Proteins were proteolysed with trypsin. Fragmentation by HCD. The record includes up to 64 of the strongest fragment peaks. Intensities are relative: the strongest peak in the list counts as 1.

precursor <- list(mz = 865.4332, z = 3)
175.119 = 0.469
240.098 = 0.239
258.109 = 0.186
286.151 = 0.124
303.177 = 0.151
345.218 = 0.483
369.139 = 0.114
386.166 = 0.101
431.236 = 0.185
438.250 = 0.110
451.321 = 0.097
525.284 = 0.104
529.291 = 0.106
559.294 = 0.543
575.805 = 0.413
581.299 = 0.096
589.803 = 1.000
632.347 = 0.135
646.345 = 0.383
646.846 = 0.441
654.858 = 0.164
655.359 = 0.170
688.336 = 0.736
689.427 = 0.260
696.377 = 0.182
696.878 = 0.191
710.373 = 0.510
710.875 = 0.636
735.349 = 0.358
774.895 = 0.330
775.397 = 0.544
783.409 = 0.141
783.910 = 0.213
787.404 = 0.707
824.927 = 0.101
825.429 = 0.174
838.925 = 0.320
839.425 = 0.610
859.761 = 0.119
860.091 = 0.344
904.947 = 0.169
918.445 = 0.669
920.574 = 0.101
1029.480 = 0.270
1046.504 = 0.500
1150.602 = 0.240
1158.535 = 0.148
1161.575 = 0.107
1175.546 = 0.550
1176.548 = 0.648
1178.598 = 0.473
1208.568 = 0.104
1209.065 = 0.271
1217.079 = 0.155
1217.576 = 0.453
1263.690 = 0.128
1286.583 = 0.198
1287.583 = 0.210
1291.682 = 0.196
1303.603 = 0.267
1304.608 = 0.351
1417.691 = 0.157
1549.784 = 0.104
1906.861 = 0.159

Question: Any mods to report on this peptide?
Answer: Yes; a TMTpro tag on the N-terminus.

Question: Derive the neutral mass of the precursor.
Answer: With 1.00728 as the proton mass, (m/z − 1.00728) × 3 = 2593.278 Da.

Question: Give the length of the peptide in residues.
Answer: Peptide length = 19 residues.

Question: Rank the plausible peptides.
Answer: (tmtpro)-RLDGESSELQEQMVEQQQR, firm, 99%

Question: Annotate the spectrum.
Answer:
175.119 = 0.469 y1
240.098 = 0.239 int. QE-18
258.109 = 0.186 int. QE
286.151 = 0.124 y2-17
303.177 = 0.151 y2
345.218 = 0.483 b3^2+
369.139 = 0.114 unassigned
386.166 = 0.101 int. QEQ
431.236 = 0.185 y3
438.250 = 0.110 b5^2+
451.321 = 0.097 unassigned
525.284 = 0.104 b7^2+
529.291 = 0.106 unassigned
559.294 = 0.543 y4
575.805 = 0.413 unassigned
581.299 = 0.096 unassigned
589.803 = 1.000 b8^2+
632.347 = 0.135 unassigned
646.345 = 0.383 b9^2+
646.846 = 0.441 b9^2+ M+1
654.858 = 0.164 unassigned
655.359 = 0.170 unassigned
688.336 = 0.736 y5
689.427 = 0.260 b3
696.377 = 0.182 unassigned
696.878 = 0.191 unassigned
710.373 = 0.510 b10^2+
710.875 = 0.636 b10^2+ M+1
735.349 = 0.358 unassigned
774.895 = 0.330 b11^2+
775.397 = 0.544 b11^2+ M+1
783.409 = 0.141 unassigned
783.910 = 0.213 unassigned
787.404 = 0.707 y6
824.927 = 0.101 unassigned
825.429 = 0.174 unassigned
838.925 = 0.320 b12^2+
839.425 = 0.610 b12^2+ M+1
859.761 = 0.119 precursor-17^3+
860.091 = 0.344 precursor-17^3+ M+1
904.947 = 0.169 unassigned
918.445 = 0.669 y7
920.574 = 0.101 unassigned
1029.480 = 0.270 y8-17
1046.504 = 0.500 y8
1150.602 = 0.240 a8
1158.535 = 0.148 unassigned
1161.575 = 0.107 b8-17
1175.546 = 0.550 y9
1176.548 = 0.648 y9 M+1
1178.598 = 0.473 b8
1208.568 = 0.104 unassigned
1209.065 = 0.271 unassigned
1217.079 = 0.155 unassigned
1217.576 = 0.453 unassigned
1263.690 = 0.128 a9
1286.583 = 0.198 y10-17
1287.583 = 0.210 y10-17 M+1
1291.682 = 0.196 b9
1303.603 = 0.267 y10
1304.608 = 0.351 y10 M+1
1417.691 = 0.157 unassigned
1549.784 = 0.104 unassigned
1906.861 = 0.159 unassigned

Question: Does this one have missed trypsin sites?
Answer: The count is 1, after R1.